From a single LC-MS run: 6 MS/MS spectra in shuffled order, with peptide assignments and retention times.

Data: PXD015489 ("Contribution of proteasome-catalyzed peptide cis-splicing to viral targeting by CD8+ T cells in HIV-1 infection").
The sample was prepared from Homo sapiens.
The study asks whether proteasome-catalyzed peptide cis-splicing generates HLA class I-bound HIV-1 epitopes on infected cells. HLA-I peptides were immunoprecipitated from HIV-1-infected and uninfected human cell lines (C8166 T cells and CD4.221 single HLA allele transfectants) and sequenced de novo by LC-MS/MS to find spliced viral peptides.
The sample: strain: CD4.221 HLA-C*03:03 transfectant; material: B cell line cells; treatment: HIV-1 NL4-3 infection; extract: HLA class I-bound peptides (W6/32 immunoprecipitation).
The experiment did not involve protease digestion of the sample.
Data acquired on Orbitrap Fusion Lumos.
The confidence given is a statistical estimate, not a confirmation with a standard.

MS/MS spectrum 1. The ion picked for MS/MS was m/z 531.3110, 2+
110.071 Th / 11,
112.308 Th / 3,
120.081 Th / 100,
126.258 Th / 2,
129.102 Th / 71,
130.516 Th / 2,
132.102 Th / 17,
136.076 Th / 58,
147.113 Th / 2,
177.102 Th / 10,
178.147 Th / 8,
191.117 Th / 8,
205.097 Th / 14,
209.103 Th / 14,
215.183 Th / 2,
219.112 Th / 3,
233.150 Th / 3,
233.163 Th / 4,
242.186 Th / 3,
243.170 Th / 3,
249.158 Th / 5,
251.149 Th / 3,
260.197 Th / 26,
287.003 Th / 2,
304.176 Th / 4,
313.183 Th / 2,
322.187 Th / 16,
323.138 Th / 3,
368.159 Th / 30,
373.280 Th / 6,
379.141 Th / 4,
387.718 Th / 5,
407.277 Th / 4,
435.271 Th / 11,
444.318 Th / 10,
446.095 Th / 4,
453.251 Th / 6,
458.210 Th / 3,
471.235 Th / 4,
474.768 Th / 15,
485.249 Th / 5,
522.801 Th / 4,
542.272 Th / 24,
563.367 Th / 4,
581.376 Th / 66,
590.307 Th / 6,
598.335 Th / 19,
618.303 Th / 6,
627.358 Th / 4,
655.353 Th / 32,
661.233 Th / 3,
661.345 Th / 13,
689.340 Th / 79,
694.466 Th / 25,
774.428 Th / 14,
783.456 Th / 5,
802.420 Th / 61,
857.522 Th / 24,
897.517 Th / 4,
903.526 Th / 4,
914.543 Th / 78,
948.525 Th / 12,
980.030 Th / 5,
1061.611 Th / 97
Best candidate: FGYIHAIKL (prob. 0.99)
Peak identities:
110.071 Th / 11 Imm-H,
112.308 Th / 3 ?,
120.081 Th / 100 Imm-F,
126.258 Th / 2 ?,
129.102 Th / 71 ?,
130.516 Th / 2 ?,
132.102 Th / 17 y1,
136.076 Th / 58 Imm-Y,
147.113 Th / 2 ?,
177.102 Th / 10 a2,
178.147 Th / 8 ?,
191.117 Th / 8 ?,
205.097 Th / 14 b2,
209.103 Th / 14 internal HA,
215.183 Th / 2 ?,
219.112 Th / 3 ?,
233.150 Th / 3 ?,
233.163 Th / 4 ?,
242.186 Th / 3 y2-H2O,
243.170 Th / 3 y2-NH3,
249.158 Th / 5 ?,
251.149 Th / 3 internal IH,
260.197 Th / 26 y2,
287.003 Th / 2 ?,
304.176 Th / 4 ?,
313.183 Th / 2 ?,
322.187 Th / 16 internal IHA,
323.138 Th / 3 ?,
368.159 Th / 30 b3,
373.280 Th / 6 y3,
379.141 Th / 4 ?,
387.718 Th / 5 ?,
407.277 Th / 4 ?,
435.271 Th / 11 internal IHAI,
444.318 Th / 10 y4,
446.095 Th / 4 ?,
453.251 Th / 6 ?,
458.210 Th / 3 ?,
471.235 Th / 4 internal GYIH,
474.768 Th / 15 ?,
485.249 Th / 5 internal YIHA,
522.801 Th / 4 p-NH3²⁺,
542.272 Th / 24 ?,
563.367 Th / 4 ?,
581.376 Th / 66 y5,
590.307 Th / 6 a5,
598.335 Th / 19 ?,
618.303 Th / 6 b5,
627.358 Th / 4 ?,
655.353 Th / 32 ?,
661.233 Th / 3 ?,
661.345 Th / 13 a6,
689.340 Th / 79 b6,
694.466 Th / 25 y6,
774.428 Th / 14 a7,
783.456 Th / 5 ?,
802.420 Th / 61 b7,
857.522 Th / 24 y7,
897.517 Th / 4 y8-NH3,
903.526 Th / 4 ?,
914.543 Th / 78 y8,
948.525 Th / 12 ?,
980.030 Th / 5 ?,
1061.611 Th / 97 p
RT: 80.8 min

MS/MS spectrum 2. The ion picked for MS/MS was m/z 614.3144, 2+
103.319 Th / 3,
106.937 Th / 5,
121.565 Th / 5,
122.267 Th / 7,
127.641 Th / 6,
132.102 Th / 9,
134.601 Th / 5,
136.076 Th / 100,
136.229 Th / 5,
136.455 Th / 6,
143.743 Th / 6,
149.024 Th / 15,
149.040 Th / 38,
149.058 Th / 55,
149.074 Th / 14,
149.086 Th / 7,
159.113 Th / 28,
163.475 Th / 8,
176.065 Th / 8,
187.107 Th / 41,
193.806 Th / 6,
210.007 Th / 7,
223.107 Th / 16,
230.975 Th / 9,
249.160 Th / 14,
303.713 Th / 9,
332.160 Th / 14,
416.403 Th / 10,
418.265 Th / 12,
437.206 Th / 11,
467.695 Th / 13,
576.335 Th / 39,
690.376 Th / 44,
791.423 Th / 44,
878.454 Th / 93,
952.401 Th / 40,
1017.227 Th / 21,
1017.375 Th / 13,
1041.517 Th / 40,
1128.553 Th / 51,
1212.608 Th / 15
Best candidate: VSYSTNGTKSAL (prob. 0.99)
Peak identities:
103.319 Th / 3 ?,
106.937 Th / 5 ?,
121.565 Th / 5 ?,
122.267 Th / 7 ?,
127.641 Th / 6 ?,
132.102 Th / 9 y1,
134.601 Th / 5 ?,
136.076 Th / 100 Imm-Y,
136.229 Th / 5 ?,
136.455 Th / 6 ?,
143.743 Th / 6 ?,
149.024 Th / 15 ?,
149.040 Th / 38 ?,
149.058 Th / 55 ?,
149.074 Th / 14 ?,
149.086 Th / 7 ?,
159.113 Th / 28 a2,
163.475 Th / 8 ?,
176.065 Th / 8 ?,
187.107 Th / 41 b2,
193.806 Th / 6 ?,
210.007 Th / 7 ?,
223.107 Th / 16 ?,
230.975 Th / 9 ?,
249.160 Th / 14 ?,
303.713 Th / 9 ?,
332.160 Th / 14 b3-H2O,
416.403 Th / 10 ?,
418.265 Th / 12 y4,
437.206 Th / 11 b4,
467.695 Th / 13 ?,
576.335 Th / 39 y6,
690.376 Th / 44 y7,
791.423 Th / 44 y8,
878.454 Th / 93 y9,
952.401 Th / 40 ?,
1017.227 Th / 21 ?,
1017.375 Th / 13 ?,
1041.517 Th / 40 y10,
1128.553 Th / 51 y11,
1212.608 Th / 15 ?
RT: 42.8 min

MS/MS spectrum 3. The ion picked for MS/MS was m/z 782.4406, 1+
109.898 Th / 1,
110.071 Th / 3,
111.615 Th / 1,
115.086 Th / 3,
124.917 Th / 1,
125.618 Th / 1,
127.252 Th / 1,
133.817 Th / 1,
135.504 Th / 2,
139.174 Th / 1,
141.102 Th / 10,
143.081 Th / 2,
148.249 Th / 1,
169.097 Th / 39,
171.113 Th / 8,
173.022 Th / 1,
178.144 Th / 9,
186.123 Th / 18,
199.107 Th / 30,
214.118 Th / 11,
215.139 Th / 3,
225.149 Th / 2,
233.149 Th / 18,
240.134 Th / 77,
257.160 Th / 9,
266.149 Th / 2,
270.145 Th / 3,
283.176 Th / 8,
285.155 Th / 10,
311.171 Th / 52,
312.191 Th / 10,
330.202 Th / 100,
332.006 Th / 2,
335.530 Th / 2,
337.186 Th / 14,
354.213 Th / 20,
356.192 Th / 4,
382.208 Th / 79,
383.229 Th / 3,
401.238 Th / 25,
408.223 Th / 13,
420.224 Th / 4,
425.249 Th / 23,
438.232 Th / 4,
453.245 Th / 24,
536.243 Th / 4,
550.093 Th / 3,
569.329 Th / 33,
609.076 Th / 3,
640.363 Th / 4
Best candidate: AAAPAAPTL (prob. 0.99)
Peak identities:
109.898 Th / 1 ?,
110.071 Th / 3 ?,
111.615 Th / 1 ?,
115.086 Th / 3 a2,
124.917 Th / 1 ?,
125.618 Th / 1 ?,
127.252 Th / 1 ?,
133.817 Th / 1 ?,
135.504 Th / 2 ?,
139.174 Th / 1 ?,
141.102 Th / 10 internal AP-CO,
143.081 Th / 2 b2,
148.249 Th / 1 ?,
169.097 Th / 39 internal AP,
171.113 Th / 8 internal PT-CO,
173.022 Th / 1 ?,
178.144 Th / 9 ?,
186.123 Th / 18 a3,
199.107 Th / 30 internal PT,
214.118 Th / 11 b3,
215.139 Th / 3 y2-H2O,
225.149 Th / 2 ?,
233.149 Th / 18 y2,
240.134 Th / 77 internal AAP,
257.160 Th / 9 ?,
266.149 Th / 2 ?,
270.145 Th / 3 internal APT,
283.176 Th / 8 a4,
285.155 Th / 10 ?,
311.171 Th / 52 b4,
312.191 Th / 10 y3-H2O,
330.202 Th / 100 y3,
332.006 Th / 2 ?,
335.530 Th / 2 ?,
337.186 Th / 14 internal PAAP,
354.213 Th / 20 a5,
356.192 Th / 4 ?,
382.208 Th / 79 b5,
383.229 Th / 3 y4-H2O,
401.238 Th / 25 y4,
408.223 Th / 13 ?,
420.224 Th / 4 ?,
425.249 Th / 23 a6,
438.232 Th / 4 internal PAAPT,
453.245 Th / 24 b6,
536.243 Th / 4 ?,
550.093 Th / 3 ?,
569.329 Th / 33 y6,
609.076 Th / 3 ?,
640.363 Th / 4 y7
RT: 63.8 min

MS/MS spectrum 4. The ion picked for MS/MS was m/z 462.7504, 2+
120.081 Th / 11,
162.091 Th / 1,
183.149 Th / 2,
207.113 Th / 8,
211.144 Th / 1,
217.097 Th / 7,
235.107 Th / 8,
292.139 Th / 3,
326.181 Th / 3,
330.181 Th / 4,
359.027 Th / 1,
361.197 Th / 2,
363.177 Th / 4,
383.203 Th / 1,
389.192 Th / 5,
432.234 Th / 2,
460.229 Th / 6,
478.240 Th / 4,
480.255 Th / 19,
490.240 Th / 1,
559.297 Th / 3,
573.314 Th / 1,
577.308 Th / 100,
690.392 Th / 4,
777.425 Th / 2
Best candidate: FSLPPGHAV (prob. 0.99)
Peak identities:
120.081 Th / 11 Imm-F,
162.091 Th / 1 ?,
183.149 Th / 2 internal LP-CO,
207.113 Th / 8 a2,
211.144 Th / 1 internal LP,
217.097 Th / 7 b2-H2O,
235.107 Th / 8 b2,
292.139 Th / 3 internal PGH,
326.181 Th / 3 y3,
330.181 Th / 4 b3-H2O,
359.027 Th / 1 ?,
361.197 Th / 2 ?,
363.177 Th / 4 internal PGHA,
383.203 Th / 1 y4,
389.192 Th / 5 internal PPGH,
432.234 Th / 2 ?,
460.229 Th / 6 internal PPGHA,
478.240 Th / 4 ?,
480.255 Th / 19 y5,
490.240 Th / 1 ?,
559.297 Th / 3 ?,
573.314 Th / 1 ?,
577.308 Th / 100 y6,
690.392 Th / 4 y7,
777.425 Th / 2 y8
RT: 64.3 min

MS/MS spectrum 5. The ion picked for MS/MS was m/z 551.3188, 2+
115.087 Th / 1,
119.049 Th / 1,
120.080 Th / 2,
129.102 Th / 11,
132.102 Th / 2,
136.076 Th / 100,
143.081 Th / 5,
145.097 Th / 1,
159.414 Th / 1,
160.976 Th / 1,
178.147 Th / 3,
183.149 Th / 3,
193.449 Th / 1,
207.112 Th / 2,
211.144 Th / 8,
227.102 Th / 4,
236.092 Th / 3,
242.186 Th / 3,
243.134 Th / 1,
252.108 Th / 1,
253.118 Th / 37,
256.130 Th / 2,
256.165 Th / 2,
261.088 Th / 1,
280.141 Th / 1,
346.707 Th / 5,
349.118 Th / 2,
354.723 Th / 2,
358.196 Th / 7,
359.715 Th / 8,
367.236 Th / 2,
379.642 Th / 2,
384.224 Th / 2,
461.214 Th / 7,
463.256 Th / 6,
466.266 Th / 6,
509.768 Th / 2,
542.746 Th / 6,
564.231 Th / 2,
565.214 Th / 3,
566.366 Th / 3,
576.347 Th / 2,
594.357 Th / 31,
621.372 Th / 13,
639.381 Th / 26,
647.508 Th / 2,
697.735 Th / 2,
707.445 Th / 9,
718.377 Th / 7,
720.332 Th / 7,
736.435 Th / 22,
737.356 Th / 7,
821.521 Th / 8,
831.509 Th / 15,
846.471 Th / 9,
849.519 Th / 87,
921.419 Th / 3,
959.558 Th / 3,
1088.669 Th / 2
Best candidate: AAIKPGTPLYA (prob. 0.99)
Peak identities:
115.087 Th / 1 a2,
119.049 Th / 1 ?,
120.080 Th / 2 ?,
129.102 Th / 11 ?,
132.102 Th / 2 ?,
136.076 Th / 100 Imm-Y,
143.081 Th / 5 b2,
145.097 Th / 1 ?,
159.414 Th / 1 ?,
160.976 Th / 1 ?,
178.147 Th / 3 ?,
183.149 Th / 3 internal PL-CO,
193.449 Th / 1 ?,
207.112 Th / 2 ?,
211.144 Th / 8 internal PL,
227.102 Th / 4 ?,
236.092 Th / 3 ?,
242.186 Th / 3 internal IK,
243.134 Th / 1 ?,
252.108 Th / 1 ?,
253.118 Th / 37 y2,
256.130 Th / 2 internal PGT,
256.165 Th / 2 b3,
261.088 Th / 1 ?,
280.141 Th / 1 ?,
346.707 Th / 5 ?,
349.118 Th / 2 ?,
354.723 Th / 2 ?,
358.196 Th / 7 ?,
359.715 Th / 8 b8-H2O²⁺,
367.236 Th / 2 b4-NH3,
379.642 Th / 2 ?,
384.224 Th / 2 internal KPGT,
461.214 Th / 7 ?,
463.256 Th / 6 y4,
466.266 Th / 6 internal PGTPL,
509.768 Th / 2 ?,
542.746 Th / 6 ?,
564.231 Th / 2 ?,
565.214 Th / 3 ?,
566.366 Th / 3 ?,
576.347 Th / 2 ?,
594.357 Th / 31 ?,
621.372 Th / 13 b7-H2O,
639.381 Th / 26 b7,
647.508 Th / 2 ?,
697.735 Th / 2 ?,
707.445 Th / 9 ?,
718.377 Th / 7 y7,
720.332 Th / 7 ?,
736.435 Th / 22 b8,
737.356 Th / 7 ?,
821.521 Th / 8 a9,
831.509 Th / 15 b9-H2O,
846.471 Th / 9 y8,
849.519 Th / 87 b9,
921.419 Th / 3 ?,
959.558 Th / 3 y9,
1088.669 Th / 2 ?
RT: 58.4 min

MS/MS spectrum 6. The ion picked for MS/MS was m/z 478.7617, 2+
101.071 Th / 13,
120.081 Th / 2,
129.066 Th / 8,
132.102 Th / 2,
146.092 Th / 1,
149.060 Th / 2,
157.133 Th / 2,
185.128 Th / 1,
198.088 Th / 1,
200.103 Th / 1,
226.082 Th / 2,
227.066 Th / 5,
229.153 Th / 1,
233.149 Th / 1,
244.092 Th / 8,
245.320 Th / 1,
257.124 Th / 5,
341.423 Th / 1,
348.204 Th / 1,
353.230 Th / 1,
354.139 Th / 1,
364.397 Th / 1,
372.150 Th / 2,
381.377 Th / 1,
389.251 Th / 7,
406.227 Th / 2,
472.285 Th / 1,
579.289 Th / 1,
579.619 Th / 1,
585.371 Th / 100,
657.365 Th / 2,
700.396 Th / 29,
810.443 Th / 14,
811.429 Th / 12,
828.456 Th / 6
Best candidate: GAQDPVRTL (prob. 0.99)
Peak identities:
101.071 Th / 13 a2,
120.081 Th / 2 ?,
129.066 Th / 8 b2,
132.102 Th / 2 y1,
146.092 Th / 1 ?,
149.060 Th / 2 ?,
157.133 Th / 2 ?,
185.128 Th / 1 ?,
198.088 Th / 1 ?,
200.103 Th / 1 internal AQ,
226.082 Th / 2 ?,
227.066 Th / 5 ?,
229.153 Th / 1 ?,
233.149 Th / 1 y2,
244.092 Th / 8 internal QD,
245.320 Th / 1 ?,
257.124 Th / 5 b3,
341.423 Th / 1 ?,
348.204 Th / 1 ?,
353.230 Th / 1 internal PVR,
354.139 Th / 1 b4-H2O,
364.397 Th / 1 ?,
372.150 Th / 2 b4,
381.377 Th / 1 ?,
389.251 Th / 7 y3,
406.227 Th / 2 ?,
472.285 Th / 1 ?,
579.289 Th / 1 ?,
579.619 Th / 1 ?,
585.371 Th / 100 y5,
657.365 Th / 2 ?,
700.396 Th / 29 y6,
810.443 Th / 14 y7-H2O,
811.429 Th / 12 y7-NH3,
828.456 Th / 6 y7
RT: 45.2 min